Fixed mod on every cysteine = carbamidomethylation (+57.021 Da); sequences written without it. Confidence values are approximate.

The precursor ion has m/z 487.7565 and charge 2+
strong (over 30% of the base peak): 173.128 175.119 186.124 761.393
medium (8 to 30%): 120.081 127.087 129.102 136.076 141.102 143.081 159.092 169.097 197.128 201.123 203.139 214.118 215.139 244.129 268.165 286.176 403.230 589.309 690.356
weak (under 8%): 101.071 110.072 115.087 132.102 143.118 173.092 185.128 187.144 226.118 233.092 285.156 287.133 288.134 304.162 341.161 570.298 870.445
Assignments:
- a_2, 186.124
- y_6, 761.393
- y_1, 175.119
- b_2, 214.118
- y_5, 690.356
- Imm-W, 159.092
- y_4, 589.309
- y_3, 403.230
- y_2, 304.162
- int AT, 173.092
- b_3, 285.156
- int TW, 288.134
- y_2-NH3, 287.133
Putative IDs:
1. NVATWVER [99%]
Mods: none
Elemental formula: C43H67N13O13
Share of listed intensity explained: 48%
Bond coverage: 6 of 7
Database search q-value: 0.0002
Precursor neutral mass: 973.498 Da
Stretches of unproven order: N1-V2

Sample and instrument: The sample analysed here came from Synechococcus elongatus PCC 7942 = FACHB-805. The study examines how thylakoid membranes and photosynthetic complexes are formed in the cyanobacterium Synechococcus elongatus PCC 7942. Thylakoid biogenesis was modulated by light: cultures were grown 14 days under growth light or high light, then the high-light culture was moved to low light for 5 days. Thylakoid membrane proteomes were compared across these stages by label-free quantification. Isolated thylakoid membranes digested in-solution with trypsin (Rapigest, ammonium bicarbonate), C18 StageTip desalting; nanoLC-MS/MS on a Q Exactive in data-dependent top-10 mode; label-free quantification in Progenesis QI. Sample conditions: strain: PCC 7942; material: isolated thylakoid membranes; genotype: wild type; medium: BG11; treatment: growth light (40 µmol photons m-2 s-1); time: 14 days. Digestion: trypsin. Instrument: Q Exactive.